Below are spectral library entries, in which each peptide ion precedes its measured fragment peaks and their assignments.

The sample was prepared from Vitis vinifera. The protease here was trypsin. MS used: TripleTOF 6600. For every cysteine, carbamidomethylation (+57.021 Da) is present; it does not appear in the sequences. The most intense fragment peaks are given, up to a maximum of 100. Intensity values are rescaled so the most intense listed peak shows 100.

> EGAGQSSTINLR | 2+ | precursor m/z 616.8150
-----
101.0707/5 [Q immonium]
102.0513/3
113.0700/2
126.0551/2
129.0599/2
129.0696/7 [int(GA)]
146.0915/2
158.0024/3
159.0814/4 [a2]
169.0653/12 [b2-18]
171.0752/3
175.1203/20 [y1]
183.1097/2
186.0865/29 [int(GQ)]
187.0733/27 [b2]
198.0875/2
200.1209/14
200.1434/11 [int(IN-28)]
201.1392/2
212.1050/14
224.1071/3
228.0995/3
228.1335/3 [int(IN)]
229.1307/2
229.1440/2
230.1090/2 [a3]
240.0974/22 [b3-18]
252.0936/3
256.0928/2
257.1284/6 [int(AGQ)]
258.1058/20 [b3]
269.1280/10
288.2005/10 [y2]
288.2076/11
297.1213/21 [b4-18]
298.2111/3
314.1480/31 [int(GAGQ)]
315.1321/7 [b4]
325.1831/3
332.1628/11
350.8817/3
369.1433/3
385.1705/5
402.2491/36 [y3]
403.2392/3
425.1664/7
425.1809/11 [b5-18]
425.2368/7
443.1911/8 [b5]
450.7491/7 [y8-18^2]
454.2149/6
454.7246/6
470.7320/3
477.1790/3
494.2100/5
495.1889/4
502.7432/6
503.2502/37
512.2067/8 [b6-18]
513.2214/3
515.3197/12
515.3323/17 [y4]
515.3534/5
590.2977/3
590.3114/4
598.8216/9
607.8171/6 [precursor-18^2]
667.3815/4
668.3932/4
703.4145/66 [y6]
703.4590/3
704.3910/4
704.4420/8
754.4232/4
754.4897/3
772.4257/6 [y7-18]
772.4753/4
790.4440/100 [y7]
790.4933/7
811.2939/3
900.4886/3 [y8-18]
901.4722/8 [y8-17]
901.5087/3
907.4433/4
908.3571/5
908.4368/6
918.4998/18 [y8]
919.5255/4
958.4953/7 [y9-17]
959.4255/3
975.5113/26 [y9]
975.5449/24
975.6313/5
976.5334/6
976.5646/4
1004.4904/4
1005.4828/12
1005.5068/15
1006.4698/3
1046.5588/4 [y10]
-----
Certainty: 99%

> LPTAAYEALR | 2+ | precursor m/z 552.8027
-----
102.0543/2 [E immonium]
110.0698/3
115.0908/2
116.0717/2
120.0818/9
121.0877/2
126.0537/2
127.0848/2
129.0990/5
130.0896/2
131.0809/3
136.0737/18 [Y immonium]
145.0985/6 [int(TA-28)]
147.0739/2
147.1113/2
155.0779/2 [int(TA-18)]
157.0625/5
158.0900/2 [y1-17]
159.0780/2
171.1072/11
171.1141/9 [int(PT-28)]
173.0919/6 [int(TA)]
175.0716/3
175.1165/24 [y1]
181.0953/7 [int(PT-18)]
183.1478/17 [a2]
184.1486/3 [a2 M+1]
197.1293/3
199.1098/22 [int(PT)]
200.1017/3
200.1176/3
207.1152/5
211.1426/26 [b2]
215.1307/3
226.1180/3
228.0697/5
243.1395/3
244.1187/2
246.1124/6
252.1351/8
270.1322/3
270.1703/5
288.2097/3 [y2]
293.1243/3
294.1835/3 [b3-18]
301.1275/3
312.1873/6 [b3]
312.1974/6
313.1862/3
341.1753/5 [int(PTAA)]
355.2409/3
358.1599/5
359.2369/10 [y3]
359.2515/6
365.2129/3 [b4-18]
383.2283/5 [b4]
409.2382/3
438.7270/3 [y8-18^2]
446.2395/3
454.2726/8 [b5]
487.3365/3
488.2769/22 [y4]
496.2626/100 [y9^2]
502.2891/3
506.2268/3
509.5246/3
543.7971/5 [precursor-18^2]
543.8148/8
573.3222/8
573.3448/8
618.2921/5
633.2763/3 [int(PTAAYE)]
651.3433/44 [y5]
652.3363/9 [y5 M+1]
686.4078/3
686.4268/3
714.3492/5
722.3701/32
722.3918/38 [y6]
773.4434/16
793.4141/72 [y7]
793.4484/20
794.3398/11
817.4644/6
860.4838/18
860.5241/5
861.4419/3
876.5339/3
894.4260/9
894.4626/100 [y8]
895.4859/18
904.4020/5
904.4355/9
904.4586/13
931.4999/5
931.5225/6
991.5103/19 [y9]
991.5515/13
991.5860/3
992.4737/3
-----
Certainty: 90%